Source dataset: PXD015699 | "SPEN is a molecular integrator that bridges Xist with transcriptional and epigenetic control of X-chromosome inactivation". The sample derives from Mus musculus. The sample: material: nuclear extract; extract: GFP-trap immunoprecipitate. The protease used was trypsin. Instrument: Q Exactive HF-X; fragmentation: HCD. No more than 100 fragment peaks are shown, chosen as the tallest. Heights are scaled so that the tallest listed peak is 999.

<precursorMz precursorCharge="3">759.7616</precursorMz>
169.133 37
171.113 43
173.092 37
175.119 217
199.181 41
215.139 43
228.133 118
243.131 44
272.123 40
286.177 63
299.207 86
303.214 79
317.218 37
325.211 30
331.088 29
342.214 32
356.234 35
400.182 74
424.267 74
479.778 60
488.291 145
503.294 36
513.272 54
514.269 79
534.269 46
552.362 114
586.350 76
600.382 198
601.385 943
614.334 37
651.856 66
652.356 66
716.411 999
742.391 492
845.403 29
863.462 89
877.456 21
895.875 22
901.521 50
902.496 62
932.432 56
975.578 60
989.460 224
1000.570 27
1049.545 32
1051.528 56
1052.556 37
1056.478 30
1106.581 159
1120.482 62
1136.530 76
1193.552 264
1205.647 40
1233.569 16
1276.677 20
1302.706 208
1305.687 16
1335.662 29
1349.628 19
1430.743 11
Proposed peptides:
* RAPVKPPTQPVGFDLEIEKR: 99%
Modifications: none
Calculated mass: 2276.2641 Da
Explained intensity: 25%
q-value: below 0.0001
Source protein: Targeting protein for Xklp2 (Tpx2, A2APB8)
Species: Mus musculus
Stretches of unproven order: R1-V4, P7-Q9, G12-F13, D14-E18
Annotated peaks: y1 = 175.119 | y2 = 303.214 | y7 = 902.496 | y9 = 1106.581 | y10 = 1205.647 | y11 = 1302.706 | y11 2+ = 651.856 | y15 2+ = 863.462 | b4 = 424.267 | b5 = 552.362 | b6 2+ = 325.211 | b9 = 975.578 | b9 2+ = 488.291 | b11 2+ = 586.350 | b9-NH3 2+ = 479.778 | y11 2+ isotope = 652.356